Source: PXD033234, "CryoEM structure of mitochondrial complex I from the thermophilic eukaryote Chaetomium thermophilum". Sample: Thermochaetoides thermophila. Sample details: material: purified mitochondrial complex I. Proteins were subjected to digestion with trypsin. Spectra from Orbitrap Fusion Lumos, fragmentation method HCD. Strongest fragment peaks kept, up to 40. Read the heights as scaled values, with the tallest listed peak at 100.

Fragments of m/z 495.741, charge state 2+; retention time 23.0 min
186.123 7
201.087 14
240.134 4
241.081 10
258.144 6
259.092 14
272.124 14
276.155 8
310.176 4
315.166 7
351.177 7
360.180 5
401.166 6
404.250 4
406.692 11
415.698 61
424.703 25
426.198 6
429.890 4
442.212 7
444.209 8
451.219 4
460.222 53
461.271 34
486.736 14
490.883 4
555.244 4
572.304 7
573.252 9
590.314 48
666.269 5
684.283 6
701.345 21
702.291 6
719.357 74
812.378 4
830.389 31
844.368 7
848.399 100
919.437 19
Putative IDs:
#1 AAEEEGKEK, very high, 99%
Modified residues: none | Molecular formula: C40H67N11O18 | Intensity explained: 89% | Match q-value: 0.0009 | Protein's organism: Chaetomium thermophilum | Neutral mass: 989.467 Da | Peptide ends: one end was not made by the enzyme | Residues whose order the peaks leave open: none
Fragment assignments: 186.123 [internal GK]; 201.087 [internal AE]; 241.081 [internal EE-H2O]; 258.144 [y2-H2O]; 259.092 [internal EE]; 272.124 [b3]; 276.155 [y2]; 315.166 [internal EGK]; 351.177 [y6-H2O++]; 360.180 [y6++]; 401.166 [b4]; 404.250 [y3]; 415.698 [y7-H2O++]; 424.703 [y7++]; 444.209 [internal EEGK]; 451.219 [y8-H2O++]; 460.222 [y8++]; 461.271 [y4]; 486.736 [precursor-H2O++]; 572.304 [y5-H2O]; 590.314 [y5]; 701.345 [y6-H2O]; 719.357 [y6]; 830.389 [y7-H2O]; 844.368 [b8]; 848.399 [y7]; 919.437 [y8]